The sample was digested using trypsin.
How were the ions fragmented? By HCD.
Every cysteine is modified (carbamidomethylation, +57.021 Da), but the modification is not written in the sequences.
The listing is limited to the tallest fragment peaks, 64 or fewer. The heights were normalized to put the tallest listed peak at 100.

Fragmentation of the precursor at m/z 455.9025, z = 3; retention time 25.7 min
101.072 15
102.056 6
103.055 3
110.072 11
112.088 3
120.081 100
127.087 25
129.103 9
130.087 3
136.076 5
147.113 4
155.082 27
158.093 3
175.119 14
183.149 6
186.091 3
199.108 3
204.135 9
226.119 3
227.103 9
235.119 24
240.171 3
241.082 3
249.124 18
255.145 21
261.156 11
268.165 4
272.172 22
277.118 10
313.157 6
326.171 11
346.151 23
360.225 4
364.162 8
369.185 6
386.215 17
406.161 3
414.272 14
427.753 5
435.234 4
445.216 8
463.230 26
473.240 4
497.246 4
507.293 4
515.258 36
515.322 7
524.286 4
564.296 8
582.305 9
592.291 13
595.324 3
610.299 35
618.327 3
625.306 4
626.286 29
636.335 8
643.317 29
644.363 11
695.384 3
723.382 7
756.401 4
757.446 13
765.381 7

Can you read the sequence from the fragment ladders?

Precursor at m/z 455.9025 and 3+, hence neutral mass 1364.686 Da.

y ladder, starting at 19.018 for water plus a proton, read from the C-terminus:
y1 175.119: +156.101 = R
y2 272.172: +97.053 = P
y3 386.215: +114.043 = N
y4 515.258: +129.043 = E
y5 643.317: +128.059 = Q
y6 756.401: +113.084 = L/I
Remaining mass between the last y ion and MH+: 609.29 = a gap (residues unknown)

From a start of one proton (1.007), the b ions read from the N-terminal end:
b2 235.119: +234.112 = possibly A + Y, or F + S, or H + P
b3 364.162: +129.043 = E
b4 463.230: +99.068 = V
b5 610.299: +147.069 = F
b6 723.382: +113.083 = L/I

Sequence with mass gaps: <gap 234.112>EVFLQENPR. Leu and Ile weigh the same, so both are written L.

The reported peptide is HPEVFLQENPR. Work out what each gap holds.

234.112: HP, 234.112 by calculation
Calculated mass 1364.684 Da; observed 1364.686 Da.

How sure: confident, 99%
Assigned peaks: y1 at 175.12 | y2 at 272.17 | y3 at 386.22 | y4 at 515.26 | y5 at 643.32 | y6 at 756.40 | b2 at 235.12 | b3 at 364.16 | b4 at 463.23 | b5 at 610.30 | b6 at 723.38 | y1-NH3 at 158.09 | y2-NH3 at 255.15 | y3-NH3 at 369.19 | y4-H2O at 497.25 | y5-H2O at 625.31 | y5-NH3 at 626.29 | y5-H2O²⁺ at 313.16 | b3-H2O at 346.15 | b4-H2O at 445.22 | b5-H2O at 592.29 | a4 at 435.23 | a5 at 582.31 | a6 at 695.38 | int(PE-CO) at 199.11 | int(PE) at 227.10 | int(PEV) at 326.17 | int(PEVF) at 473.24 | Imm-Q at 101.07 | Imm-E at 102.06 | Imm-H at 110.07 | Imm-R-NH3 at 112.09 | Imm-F at 120.08
Looks chimeric with: GPLETPIGK, charge 2, m/z 456.26; its peaks: y1 at 147.11 | b2 at 155.08 | y2 at 204.14 | b3 at 268.17 | y4 at 414.27 | y5 at 515.32 | y6 at 644.36 | y7 at 757.45